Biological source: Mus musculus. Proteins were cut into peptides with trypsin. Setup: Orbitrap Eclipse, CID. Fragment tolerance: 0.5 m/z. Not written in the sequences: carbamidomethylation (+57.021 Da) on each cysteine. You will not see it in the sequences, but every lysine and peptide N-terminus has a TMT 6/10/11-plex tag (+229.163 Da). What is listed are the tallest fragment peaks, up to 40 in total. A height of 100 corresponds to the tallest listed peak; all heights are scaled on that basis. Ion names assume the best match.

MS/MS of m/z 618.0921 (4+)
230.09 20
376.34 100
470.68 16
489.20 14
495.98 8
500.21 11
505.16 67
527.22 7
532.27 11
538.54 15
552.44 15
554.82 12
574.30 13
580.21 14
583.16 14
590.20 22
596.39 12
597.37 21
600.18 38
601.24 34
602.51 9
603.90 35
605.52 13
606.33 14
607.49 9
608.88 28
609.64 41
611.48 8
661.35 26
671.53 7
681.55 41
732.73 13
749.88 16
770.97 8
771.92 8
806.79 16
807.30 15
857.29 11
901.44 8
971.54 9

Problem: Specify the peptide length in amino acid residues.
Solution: It contains 17 residues.

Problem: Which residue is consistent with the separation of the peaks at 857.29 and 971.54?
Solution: Peak-to-peak difference 114.25; matches asparagine (N), residue mass 114.04.

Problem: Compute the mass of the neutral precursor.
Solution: With 1.00728 as the proton mass, (m/z − 1.00728) × 4 = 2468.339 Da.

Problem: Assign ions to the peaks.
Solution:
376.34 → y1+
495.98 → y6++
505.16 → y2+
538.54 → y11+++
552.44 → y7++
554.82 → b8++
603.90 → y13+++
661.35 → b4+
681.55 → y9++
749.88 → y10++
806.79 → y11++
857.29 → b6+
971.54 → b7+

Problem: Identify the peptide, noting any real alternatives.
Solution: NLFGPVNHEELTRDLEK (confidence 99%)

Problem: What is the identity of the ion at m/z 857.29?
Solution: That's b6+ at m/z 857.29, in other words the first 6 residues (NLFGPV), charge 1+.

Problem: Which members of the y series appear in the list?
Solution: y1, y2, y6, y7, y9, y10, y11 and y13.